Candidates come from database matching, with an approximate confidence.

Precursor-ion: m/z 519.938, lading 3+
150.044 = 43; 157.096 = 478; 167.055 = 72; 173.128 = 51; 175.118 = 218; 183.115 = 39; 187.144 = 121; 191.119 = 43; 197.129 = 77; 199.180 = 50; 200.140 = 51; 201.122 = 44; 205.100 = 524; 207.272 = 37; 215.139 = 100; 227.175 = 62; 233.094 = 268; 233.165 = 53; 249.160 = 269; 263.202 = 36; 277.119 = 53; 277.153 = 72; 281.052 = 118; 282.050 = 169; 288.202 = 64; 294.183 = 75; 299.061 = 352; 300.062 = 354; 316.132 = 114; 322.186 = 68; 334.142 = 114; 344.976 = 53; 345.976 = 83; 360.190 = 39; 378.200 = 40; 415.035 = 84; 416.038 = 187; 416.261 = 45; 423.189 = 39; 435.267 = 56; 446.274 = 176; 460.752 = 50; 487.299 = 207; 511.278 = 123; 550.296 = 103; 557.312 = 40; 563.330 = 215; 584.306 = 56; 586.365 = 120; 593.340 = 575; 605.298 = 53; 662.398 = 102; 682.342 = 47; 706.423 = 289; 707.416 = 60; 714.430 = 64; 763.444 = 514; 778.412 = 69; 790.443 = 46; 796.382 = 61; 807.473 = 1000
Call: SPSAQLMEQVAQLR, 90%
Modified residues: none | Chemical formula: C65H112N20O22S | Theoretical neutral mass: 1556.7981 Da | Bonds covered: 7 of 13 | Measured neutral mass: 1556.792 Da | Residues whose order the peaks leave open: S1-L6, M7-E8
Matched peaks: 157.096: a2, 175.118: y1, 487.299: y4, 586.365: y5, 288.202: y2, 714.430: y6, 584.306: b6, 416.261: y3
Apparently also in the isolation window: TMTLFSALR (2+, m/z 520.28): 233.094: b2, 334.142: b3, 446.274: y4, 593.340: y5, 706.423: y6, 807.473: y7

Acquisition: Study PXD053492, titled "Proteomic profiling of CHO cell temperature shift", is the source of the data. Organism of origin: Cricetulus griseus. Recorded for this sample: strain: CHO-K1 (monoclonal antibody producing); material: cells; medium: SFM-II; treatment: temperature shift to 31 °C. Digestion was done with trypsin. Setup: Orbitrap Eclipse, HCD.